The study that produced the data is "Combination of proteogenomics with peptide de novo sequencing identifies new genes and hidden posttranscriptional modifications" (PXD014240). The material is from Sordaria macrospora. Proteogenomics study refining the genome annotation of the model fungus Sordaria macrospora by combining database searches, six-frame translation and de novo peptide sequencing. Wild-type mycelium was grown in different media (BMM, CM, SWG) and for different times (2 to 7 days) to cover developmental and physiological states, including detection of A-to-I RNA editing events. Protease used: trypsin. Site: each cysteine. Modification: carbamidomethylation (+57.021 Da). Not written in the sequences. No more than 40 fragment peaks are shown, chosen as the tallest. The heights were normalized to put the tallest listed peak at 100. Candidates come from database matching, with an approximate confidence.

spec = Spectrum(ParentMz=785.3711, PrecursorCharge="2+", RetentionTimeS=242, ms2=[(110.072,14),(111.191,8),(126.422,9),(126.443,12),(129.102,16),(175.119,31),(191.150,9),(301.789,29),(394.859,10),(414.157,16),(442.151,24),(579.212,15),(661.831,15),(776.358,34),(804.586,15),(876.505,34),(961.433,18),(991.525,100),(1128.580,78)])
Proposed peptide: SCGHHDAQNFIKR
Estimated probability: 90%
Modifications: only the fixed ones | Molecular formula: C65H100N24O20S | Monoisotopic mass: 1568.7266 Da | Precursor error: +0.6 ppm | Bond coverage: 5 of 12 | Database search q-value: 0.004 | Source protein: Protein CSN12 homolog (SMACR_04643, A0A8S8ZI29) | Organism: Sordaria macrospora | Residues the ladder does not order: S1-C2, G3-H4, A7-K12
Assignments: 991.53 [y8]; 1128.58 [y9]; 876.51 [y7]; 776.36 [parent-H2O++]; 175.12 [y1]; 442.15 [b4]; 414.16 [a4]; 661.83 [y11++]; 579.21 [b5]; 110.07 [imm. H]